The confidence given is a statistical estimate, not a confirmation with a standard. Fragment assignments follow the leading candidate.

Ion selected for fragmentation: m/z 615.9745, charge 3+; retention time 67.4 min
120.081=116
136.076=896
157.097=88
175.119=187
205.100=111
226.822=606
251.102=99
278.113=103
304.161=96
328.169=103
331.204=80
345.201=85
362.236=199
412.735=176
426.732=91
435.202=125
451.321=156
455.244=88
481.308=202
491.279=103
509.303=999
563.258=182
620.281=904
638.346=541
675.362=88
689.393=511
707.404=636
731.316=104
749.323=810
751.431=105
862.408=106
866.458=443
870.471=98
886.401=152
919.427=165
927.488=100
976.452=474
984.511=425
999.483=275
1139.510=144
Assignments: imm(F) 120.08, imm(Y) 136.08, y1 175.12, int. YGG 278.11, y2 304.16, b1 362.24, y3 435.20, a2 481.31, b2 509.30, y5 563.26, y6 620.28, b4-H2O 689.39, b4 707.40, y7-H2O 731.32, y7 749.32, y8 862.41, b5 870.47, y9 919.43, b6 927.49, y10 976.45, b7 984.51, y11 1139.51
Candidate peptides:
- [+304.2071]-GFPTYGGLEGGAMER 99%
Modified residues: a TMTpro tag on the N-terminus; Backbone bonds with an ion: 12 of 14; Measured neutral mass: 1844.902 Da; Specificity: one end was not made by the enzyme; Order not shown by the fragments: P3-T4, G11-A12

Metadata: The proteins underwent trypsin digestion. Instrument | Orbitrap Fusion Lumos.